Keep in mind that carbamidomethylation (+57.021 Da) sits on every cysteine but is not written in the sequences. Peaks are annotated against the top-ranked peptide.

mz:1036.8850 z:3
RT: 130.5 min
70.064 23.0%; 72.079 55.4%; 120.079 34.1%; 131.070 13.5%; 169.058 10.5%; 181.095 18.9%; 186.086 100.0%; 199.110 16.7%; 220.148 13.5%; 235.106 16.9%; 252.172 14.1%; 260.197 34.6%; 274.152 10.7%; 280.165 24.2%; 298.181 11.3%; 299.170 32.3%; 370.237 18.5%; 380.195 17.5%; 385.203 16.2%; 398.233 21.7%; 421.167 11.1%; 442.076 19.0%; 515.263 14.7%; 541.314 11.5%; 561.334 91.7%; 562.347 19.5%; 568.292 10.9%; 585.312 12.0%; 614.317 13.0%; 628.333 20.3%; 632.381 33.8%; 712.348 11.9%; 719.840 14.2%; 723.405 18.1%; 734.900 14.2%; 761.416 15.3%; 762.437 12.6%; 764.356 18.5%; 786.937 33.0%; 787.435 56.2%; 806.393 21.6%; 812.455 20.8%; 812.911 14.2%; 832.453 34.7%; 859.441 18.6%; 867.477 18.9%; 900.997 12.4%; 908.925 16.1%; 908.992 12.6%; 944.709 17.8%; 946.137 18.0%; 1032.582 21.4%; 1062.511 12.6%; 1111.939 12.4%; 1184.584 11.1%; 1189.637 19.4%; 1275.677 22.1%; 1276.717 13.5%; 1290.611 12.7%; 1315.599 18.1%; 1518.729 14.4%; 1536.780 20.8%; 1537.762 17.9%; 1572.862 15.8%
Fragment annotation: 260.197 y2, 561.334 y5, 632.381 y6, 761.416 y7, 832.453 y8, 1032.582 y10, 1275.677 y13, 1572.862 y16, 786.937 y16^2, 186.086 b2, 299.170 b3, 398.233 b4, 1062.511 b10, 1536.780 b14, 900.997 y18-H2O^2, 169.058 b2-NH3, 235.106 int(SF), 421.167 int(SFGE), 70.064 imm(P), 72.079 imm(V), 120.079 imm(F), 787.435 y16^2 isotope
Proposed sequence: GQIVSFGEMLIDFVPTVSGVSLAEAPGFLK, 0.90
Calculated mass: 3107.6253 Da
Bond coverage: 12 of 29
Source protein: fructokinase (L484_003616, W9RP12)

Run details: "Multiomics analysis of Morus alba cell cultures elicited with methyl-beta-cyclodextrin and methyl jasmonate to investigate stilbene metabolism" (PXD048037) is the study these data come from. Species of origin: Morus alba. Conditions of this sample: material: suspension culture cells; extract: total protein, phenol extraction, tryptic digest. Proteolytic enzyme: trypsin. Acquired on 6550 iFunnel Q-TOF LC/MS with CID.